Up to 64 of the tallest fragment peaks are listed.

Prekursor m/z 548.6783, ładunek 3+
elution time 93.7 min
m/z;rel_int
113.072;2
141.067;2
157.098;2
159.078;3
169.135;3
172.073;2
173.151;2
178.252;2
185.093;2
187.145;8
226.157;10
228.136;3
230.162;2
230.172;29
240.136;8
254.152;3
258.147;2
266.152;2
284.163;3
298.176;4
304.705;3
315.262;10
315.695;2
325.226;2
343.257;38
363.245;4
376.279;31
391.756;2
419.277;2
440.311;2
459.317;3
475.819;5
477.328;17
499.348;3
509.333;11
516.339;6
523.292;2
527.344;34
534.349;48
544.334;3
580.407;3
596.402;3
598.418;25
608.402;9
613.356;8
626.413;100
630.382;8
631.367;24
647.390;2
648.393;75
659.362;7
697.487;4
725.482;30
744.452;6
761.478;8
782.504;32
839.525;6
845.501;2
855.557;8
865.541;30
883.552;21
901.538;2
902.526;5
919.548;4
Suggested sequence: [+229.1629]-LPSVVGTINGTK[+229.1629]
Conf.: very strong
Other candidates: none close
Cleavages seen: 11 of 11 | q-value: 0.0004 | Protein match: PEP-utilising protein mobile region (Dhaf_4241, B8FUH8) | Residues: 528-539 | Taxon: Desulfitobacterium hafniense | Measured neutral mass: 1643.013 Da | Residues the ladder does not order: none
Peak annotations: 141.067 = internal GT-18 | 157.098 = internal VG | 159.078 = internal GT | 172.073 = internal NG | 185.093 = internal PS | 228.136 = internal IN | 230.162 = y2-18(2+) | 230.172 = whole tag | 240.136 = internal VGT-18 | 258.147 = internal VGT | 266.152 = internal PSV-18 | 284.163 = internal PSV | 315.262 = a1 | 315.695 = y4-18(2+) | 343.257 = b1 | 376.279 = y1 | 440.311 = b2 | 459.317 = y2-18 | 477.328 = y2 | 499.348 = a3 | 509.333 = b3-18 | 516.339 = y3-18 | 527.344 = b3 | 534.349 = y3 | 598.418 = a4 | 608.402 = b4-18 | 626.413 = b4 | 630.382 = y4-18 | 631.367 = y4-17 | 648.393 = y4 | 697.487 = a5 | 725.482 = b5 | 744.452 = y5-17 | 761.478 = y5 | 782.504 = b6 | 845.501 = y6-17 | 855.557 = a7 | 865.541 = b7-18 | 883.552 = b7 | 901.538 = y7-18 | 902.526 = y7-17 | 919.548 = y7

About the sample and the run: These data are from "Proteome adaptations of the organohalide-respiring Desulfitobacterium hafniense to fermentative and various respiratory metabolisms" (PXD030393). Species of origin: Desulfitobacterium hafniense DCB-2. Conditions of this sample: strain: DCB-2; material: cells; extract: OFF-Gel peptide fraction; fraction: 12. The sample was digested using trypsin. Instrument used: Orbitrap Fusion Lumos. Fragmentation used: HCD.